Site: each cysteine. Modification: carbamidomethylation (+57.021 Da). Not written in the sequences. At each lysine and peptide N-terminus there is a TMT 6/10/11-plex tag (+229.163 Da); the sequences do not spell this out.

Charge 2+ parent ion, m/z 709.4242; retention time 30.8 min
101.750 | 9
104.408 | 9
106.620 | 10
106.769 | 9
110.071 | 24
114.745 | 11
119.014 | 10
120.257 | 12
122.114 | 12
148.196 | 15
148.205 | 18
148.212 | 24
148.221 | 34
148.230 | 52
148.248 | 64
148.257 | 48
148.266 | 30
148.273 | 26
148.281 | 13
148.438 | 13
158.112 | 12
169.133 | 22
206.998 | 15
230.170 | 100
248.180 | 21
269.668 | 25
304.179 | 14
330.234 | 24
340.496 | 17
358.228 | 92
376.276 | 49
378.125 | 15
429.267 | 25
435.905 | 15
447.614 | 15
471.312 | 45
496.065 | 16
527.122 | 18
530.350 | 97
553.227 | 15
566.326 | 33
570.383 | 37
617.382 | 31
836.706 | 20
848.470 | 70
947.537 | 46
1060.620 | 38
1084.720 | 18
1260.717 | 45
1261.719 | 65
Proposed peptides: {"QIVGSSSPGK": "99%"}
Modifications: only the fixed ones
Chemical formula: C56[13C]8H110N14[15N]2O19
Intensity explained: 42%
Bond coverage: 6 of 9
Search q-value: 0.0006
Source protein: Helicase ATP-binding domain-containing protein (DHX32, A0ABI7WZS1)
Order not fixed by the main ion series: G4-S6, P8-G9
Annotation:
ion	m/z
whole tag	230.17
a1	330.23
b1	358.23
y1	376.28
b2	471.31
y3	530.35
b3	570.38
y4	617.38
y7	848.47
y8	947.54
y9	1060.62

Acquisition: This one is from Felis catus. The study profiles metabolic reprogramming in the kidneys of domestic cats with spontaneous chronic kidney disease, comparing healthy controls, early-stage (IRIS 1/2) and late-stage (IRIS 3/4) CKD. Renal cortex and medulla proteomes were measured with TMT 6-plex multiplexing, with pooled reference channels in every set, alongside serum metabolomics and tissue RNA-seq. Sample conditions: material: kidney cortex. Cleaved with trypsin. MS instrument: Orbitrap Fusion Lumos.